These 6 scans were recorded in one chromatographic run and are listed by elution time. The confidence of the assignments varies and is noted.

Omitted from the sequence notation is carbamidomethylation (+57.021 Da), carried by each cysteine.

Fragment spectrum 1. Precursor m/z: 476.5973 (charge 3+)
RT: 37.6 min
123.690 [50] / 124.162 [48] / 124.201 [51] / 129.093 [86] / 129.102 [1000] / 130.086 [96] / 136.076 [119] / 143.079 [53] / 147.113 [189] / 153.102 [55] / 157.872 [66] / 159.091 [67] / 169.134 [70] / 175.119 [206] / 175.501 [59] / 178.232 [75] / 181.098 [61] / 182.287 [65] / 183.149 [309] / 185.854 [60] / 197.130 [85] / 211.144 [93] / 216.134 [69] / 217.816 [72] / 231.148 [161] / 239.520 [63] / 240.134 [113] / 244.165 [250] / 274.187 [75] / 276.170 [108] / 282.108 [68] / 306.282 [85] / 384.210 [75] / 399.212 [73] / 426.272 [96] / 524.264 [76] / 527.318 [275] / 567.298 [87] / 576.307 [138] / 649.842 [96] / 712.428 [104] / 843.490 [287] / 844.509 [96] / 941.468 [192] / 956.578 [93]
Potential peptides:
1) KFPISTTKIS[Phospho]PK with an M+1 precursor, 85%
2) KFPISTT[Phospho]KISPK with an M+1 precursor, 5%
Positional isomers that this scan does not fully resolve.
Fragment matches (first sequence): 129.102 (y1-H2O) | 130.086 (y1-NH3) | 147.113 (y1) | 244.165 (y2) | 276.170 (b2) | 426.272 (y4-H3PO4) | 527.318 (y10-H3PO4++) | 567.298 (y10-H2O++) | 576.307 (y10++) | 649.842 (y11++) | 843.490 (y8-H3PO4) | 941.468 (y8) | 956.578 (y9-H3PO4)

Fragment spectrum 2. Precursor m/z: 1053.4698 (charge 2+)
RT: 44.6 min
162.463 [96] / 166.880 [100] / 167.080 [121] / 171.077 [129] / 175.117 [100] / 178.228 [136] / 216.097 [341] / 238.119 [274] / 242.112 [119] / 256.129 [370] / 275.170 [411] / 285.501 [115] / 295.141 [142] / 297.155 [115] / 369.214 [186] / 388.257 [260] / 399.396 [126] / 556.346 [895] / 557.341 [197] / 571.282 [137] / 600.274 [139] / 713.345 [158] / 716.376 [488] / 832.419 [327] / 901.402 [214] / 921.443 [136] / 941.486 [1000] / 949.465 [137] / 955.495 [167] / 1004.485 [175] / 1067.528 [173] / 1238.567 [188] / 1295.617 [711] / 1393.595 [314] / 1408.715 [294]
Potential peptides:
1) SGAEPSALGGGGGS[Phospho]PGACPALGAK, 90%
Fragment matches: 216.097 (b3) | 238.119 (internal PSA-H2O) | 256.129 (internal PSA) | 275.170 (y3) | 369.214 (internal PSAL) | 388.257 (y4) | 556.346 (y6) | 713.345 (b8) | 716.376 (y7) | 832.419 (y20-H3PO4++) | 941.486 (y10) | 1004.485 (parent-H3PO4++) | 1067.528 (y12-H3PO4) | 1295.617 (y16-H3PO4) | 1393.595 (y16) | 1408.715 (y17-H3PO4)

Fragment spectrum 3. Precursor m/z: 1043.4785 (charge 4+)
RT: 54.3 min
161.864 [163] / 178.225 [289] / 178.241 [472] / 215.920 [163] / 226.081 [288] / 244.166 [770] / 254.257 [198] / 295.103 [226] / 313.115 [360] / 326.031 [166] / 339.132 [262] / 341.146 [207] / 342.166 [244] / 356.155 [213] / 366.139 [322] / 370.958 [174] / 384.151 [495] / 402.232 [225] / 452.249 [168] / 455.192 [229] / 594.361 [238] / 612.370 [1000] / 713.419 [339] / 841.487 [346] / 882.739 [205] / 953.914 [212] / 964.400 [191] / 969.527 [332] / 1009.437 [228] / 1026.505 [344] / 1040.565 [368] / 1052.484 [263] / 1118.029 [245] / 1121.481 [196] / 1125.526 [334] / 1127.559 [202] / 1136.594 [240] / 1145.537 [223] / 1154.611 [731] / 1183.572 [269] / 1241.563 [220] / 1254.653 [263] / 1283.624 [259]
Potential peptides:
1) ENS[Phospho]AAPS[Phospho]PGRPQSAS[Phospho]PAKEEQKSETLVNAQQTPLGTPK, 15%
2) ENSAAPS[Phospho]PGRPQSAS[Phospho]PAKEEQKS[Phospho]ETLVNAQQTPLGTPK, 10%
3) ENSAAPS[Phospho]PGRPQS[Phospho]AS[Phospho]PAKEEQKSETLVNAQQTPLGTPK, 10%
4) ENSAAPS[Phospho]PGRPQSAS[Phospho]PAKEEQKSET[Phospho]LVNAQQTPLGTPK, 10%
Positional isomers that this scan does not fully resolve.
Fragment matches (first sequence): 226.081 (b2-H2O) | 244.166 (y2) | 313.115 (b3-H3PO4) | 384.151 (b4-H3PO4) | 402.232 (y4) | 455.192 (b5-H3PO4) | 594.361 (y6-H2O) | 612.370 (y6) | 713.419 (y7) | 841.487 (y8) | 969.527 (y9) | 1040.565 (y10) | 1136.594 (y11-H2O) | 1154.611 (y11)

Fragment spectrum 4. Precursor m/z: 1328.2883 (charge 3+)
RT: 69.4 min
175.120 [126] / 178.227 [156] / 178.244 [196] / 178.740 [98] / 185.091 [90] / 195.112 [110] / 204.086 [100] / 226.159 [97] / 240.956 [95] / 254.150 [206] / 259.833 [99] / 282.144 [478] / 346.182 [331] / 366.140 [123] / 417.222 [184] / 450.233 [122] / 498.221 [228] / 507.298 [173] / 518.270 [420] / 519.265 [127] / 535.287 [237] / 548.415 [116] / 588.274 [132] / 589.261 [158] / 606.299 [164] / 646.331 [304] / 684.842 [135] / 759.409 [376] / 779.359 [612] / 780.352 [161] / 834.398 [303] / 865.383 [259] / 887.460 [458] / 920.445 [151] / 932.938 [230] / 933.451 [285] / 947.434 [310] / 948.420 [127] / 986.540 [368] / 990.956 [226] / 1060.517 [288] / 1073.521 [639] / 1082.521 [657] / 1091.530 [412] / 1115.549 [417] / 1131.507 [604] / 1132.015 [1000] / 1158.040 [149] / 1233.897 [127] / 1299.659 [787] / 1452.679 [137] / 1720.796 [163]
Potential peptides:
1) QYLNSPPSPGVEDPAPAPPSPGVCTS[Phospho]PSEVQLQTAGGGR with an M+1 precursor, 85%
Fragment matches: 175.120 (y1) | 185.091 (internal SP) | 195.112 (internal PP) | 254.150 (internal PGV) | 282.144 (internal SPP) | 346.182 (y4) | 417.222 (y5) | 450.233 (internal PAPPS) | 498.221 (internal PGVED) | 518.270 (y6) | 519.265 (b4) | 535.287 (internal PPSPGV) | 588.274 (b5-H2O) | 589.261 (b5-NH3) | 606.299 (b5) | 646.331 (y7) | 684.842 (y14-H3PO4++) | 759.409 (y8) | 887.460 (y9) | 986.540 (y10) | 990.956 (y19++) | 1082.521 (y22-H3PO4++) | 1131.507 (y22++) | 1132.015 (y22++ isotope) | 1158.040 (y23-H2O++) | 1299.659 (y13) | 1720.796 (b17)

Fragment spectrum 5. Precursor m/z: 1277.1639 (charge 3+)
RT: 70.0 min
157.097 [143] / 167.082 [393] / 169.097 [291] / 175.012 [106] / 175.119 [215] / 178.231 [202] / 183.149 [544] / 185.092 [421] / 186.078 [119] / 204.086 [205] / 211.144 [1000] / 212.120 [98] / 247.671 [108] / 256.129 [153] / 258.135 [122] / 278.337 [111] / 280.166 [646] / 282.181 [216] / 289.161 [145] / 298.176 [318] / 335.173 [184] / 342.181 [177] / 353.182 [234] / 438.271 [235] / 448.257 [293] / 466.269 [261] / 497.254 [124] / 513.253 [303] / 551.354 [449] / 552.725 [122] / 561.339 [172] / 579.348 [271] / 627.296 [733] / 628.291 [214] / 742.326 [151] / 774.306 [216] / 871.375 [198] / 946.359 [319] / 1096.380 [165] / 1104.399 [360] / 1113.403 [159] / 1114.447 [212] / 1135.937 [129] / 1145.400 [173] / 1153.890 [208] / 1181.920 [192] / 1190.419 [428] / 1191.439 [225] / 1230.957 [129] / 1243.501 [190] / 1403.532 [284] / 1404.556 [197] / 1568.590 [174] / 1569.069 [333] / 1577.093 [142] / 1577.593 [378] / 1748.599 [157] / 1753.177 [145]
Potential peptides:
1) LPAPSLPLMMEGNGN[Deamidated]GHEHCS[Phospho]DCENEEDNSHNR with an M+1 precursor, 85%
Fragment matches: 157.097 (internal PS-CO) | 167.082 (internal PS-H2O) | 169.097 (internal PA) | 175.119 (y1) | 183.149 (a2) | 185.092 (internal PS) | 211.144 (b2) | 256.129 (internal APS) | 280.166 (internal PSL-H2O) | 282.181 (b3) | 289.161 (y2) | 298.176 (internal PSL) | 353.182 (internal PAPS) | 438.271 (a5) | 448.257 (b5-H2O) | 466.269 (b5) | 513.253 (y4) | 551.354 (a6) | 561.339 (b6-H2O) | 579.348 (b6) | 627.296 (y5) | 742.326 (y6) | 871.375 (y7) | 1104.399 (y18-H3PO4++) | 1114.447 (y9) | 1190.419 (y20-H3PO4++) | 1243.501 (y10) | 1403.532 (y11)

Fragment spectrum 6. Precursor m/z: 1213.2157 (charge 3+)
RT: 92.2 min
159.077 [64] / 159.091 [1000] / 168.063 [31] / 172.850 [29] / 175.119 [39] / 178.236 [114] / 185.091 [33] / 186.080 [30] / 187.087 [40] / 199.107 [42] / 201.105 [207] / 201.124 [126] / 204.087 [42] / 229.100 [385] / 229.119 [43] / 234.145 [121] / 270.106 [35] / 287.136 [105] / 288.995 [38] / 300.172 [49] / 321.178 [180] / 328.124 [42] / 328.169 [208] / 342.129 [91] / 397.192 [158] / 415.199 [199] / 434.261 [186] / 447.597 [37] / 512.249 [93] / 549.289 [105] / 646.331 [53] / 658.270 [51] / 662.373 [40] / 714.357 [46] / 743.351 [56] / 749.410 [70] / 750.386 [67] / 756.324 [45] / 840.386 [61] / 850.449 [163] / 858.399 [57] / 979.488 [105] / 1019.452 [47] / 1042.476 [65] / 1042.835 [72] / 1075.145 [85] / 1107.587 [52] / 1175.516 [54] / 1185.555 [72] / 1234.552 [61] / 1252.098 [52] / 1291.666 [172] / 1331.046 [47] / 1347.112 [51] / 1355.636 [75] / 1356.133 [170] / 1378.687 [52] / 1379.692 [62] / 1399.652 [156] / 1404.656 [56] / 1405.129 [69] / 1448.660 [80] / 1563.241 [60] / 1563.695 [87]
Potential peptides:
1) DLWPMVSPEDTQ[Deamidated]SLS[Phospho]FSEESPSKETSLDISSK, 70%
2) DLWPMVSPEDTQSLSFS[Phospho]EESPSKETSLDISSK with an M+1 precursor, 5%
3) DLWPMVSPEDTQSLS[Phospho]FSEESPSKETSLDISSK with an M+1 precursor, 5%
4) DLWPMVSPEDTQSLSFSEES[Phospho]PSKETSLDISSK with an M+1 precursor, 5%
Fragment matches (first sequence): 159.091 (imm(W)) | 185.091 (internal SP) | 201.105 (internal PM-CO) | 201.124 (a2) | 229.100 (internal PM) | 229.119 (b2) | 234.145 (y2) | 300.172 (internal LW) | 321.178 (y3) | 328.169 (internal PMV) | 342.129 (internal PED) | 397.192 (b3-H2O) | 415.199 (b3) | 434.261 (y4) | 512.249 (b4) | 549.289 (y5) | 646.331 (y12++) | 662.373 (y6) | 749.410 (y7) | 850.449 (y8) | 979.488 (y9) | 1019.452 (y18++) | 1075.145 (y29+++) | 1107.587 (y10) | 1175.516 (y21-NH3++) | 1185.555 (y22-H3PO4++) | 1234.552 (y22++) | 1291.666 (y12) | 1356.133 (y25-H3PO4++) | 1378.687 (y13) | 1379.692 (y13 isotope) | 1399.652 (y26-H3PO4++) | 1405.129 (y25++) | 1563.241 (y29-H3PO4++) | 1563.695 (y28++)

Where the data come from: Organism of origin: Mus musculus. Mice were injected in the cortex or striatum with mouse alpha-synuclein preformed fibrils (PFFs) or monomeric alpha-synuclein as control to model early synucleinopathy. Phosphoproteomics of sensorimotor cortex homogenates 3 months post-injection compares PFF- versus monomer-injected animals for each injection site. Digestion: trypsin. Peptides were fragmented with HCD and the spectra were recorded on Orbitrap Fusion Lumos.